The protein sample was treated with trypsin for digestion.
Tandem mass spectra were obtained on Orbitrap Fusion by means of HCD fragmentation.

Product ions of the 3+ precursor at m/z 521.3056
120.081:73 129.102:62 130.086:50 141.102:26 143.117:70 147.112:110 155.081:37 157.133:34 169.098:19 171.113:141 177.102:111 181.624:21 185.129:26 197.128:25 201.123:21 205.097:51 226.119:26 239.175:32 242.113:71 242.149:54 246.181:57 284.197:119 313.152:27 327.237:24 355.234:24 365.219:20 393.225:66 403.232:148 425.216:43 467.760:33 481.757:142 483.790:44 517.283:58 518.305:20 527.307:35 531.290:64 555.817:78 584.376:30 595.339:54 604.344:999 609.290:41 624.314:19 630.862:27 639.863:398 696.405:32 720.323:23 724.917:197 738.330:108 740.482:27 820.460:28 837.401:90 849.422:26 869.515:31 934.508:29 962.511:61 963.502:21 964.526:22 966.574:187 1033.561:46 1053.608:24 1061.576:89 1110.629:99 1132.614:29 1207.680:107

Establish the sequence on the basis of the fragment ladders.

The 3+ precursor ion, m/z 521.3056, has neutral mass 1560.895 Da.

Starting from water plus a proton (19.018), the y series reads from the C-terminus:
y1 147.112: +128.094 = K
y2 246.181: +99.069 = V
y? 584.376: +338.195 = a gap of unknown composition
y? 740.482: +156.106 = R
y? 869.515: +129.033 = E
y? 966.574: +97.059 = P
y? 1053.608: +87.034 = S
y? 1110.629: +57.021 = G
y? 1207.680: +97.051 = P
From the final y ion to the whole peptide (MH+): 354.22 = a gap of unknown composition

b series, read from the N-terminus, beginning at a proton (1.007):
b2 171.113: +170.106 = a mass that would fit A + V, or G + L/I
b3 284.197: +113.084 = L/I
b4 355.234: +71.037 = A

The steps fix <gap 170.106>LAPGSPER<gap 338.195>VK, where a mass stands for residues that they leave open. Read L as L or I.

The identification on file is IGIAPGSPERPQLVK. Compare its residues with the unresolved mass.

The gap of 170.106 is IG, calculated 170.106.
The gap of 338.195 is PQL, calculated 338.195.
Whole peptide: calculated 1560.899 Da, measured 1560.895.

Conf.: confident, 99%
Fragment ions:
y1 147.11
y2 246.18
y5 584.38
y6 740.48
y7 869.52
y8 966.57
y8²⁺ 483.79
y9 1053.61
y9²⁺ 527.31
y10 1110.63
y10²⁺ 555.82
y11 1207.68
y11²⁺ 604.34
y12²⁺ 639.86
y13²⁺ 696.41
y14²⁺ 724.92
b2 171.11
b3 284.20
b4 355.23
y1-H2O 129.10
y1-NH3 130.09
y9-H2O²⁺ 518.31
y11-H2O²⁺ 595.34
y12-H2O²⁺ 630.86
a2 143.12
a4 327.24
internal AP-CO 141.10
internal PG 155.08
internal IA-CO 157.13
internal AP 169.10
internal IA 185.13
internal PQ 226.12
internal PGS 242.11
internal QL 242.15
internal APGS 313.15
internal PGSPER 624.31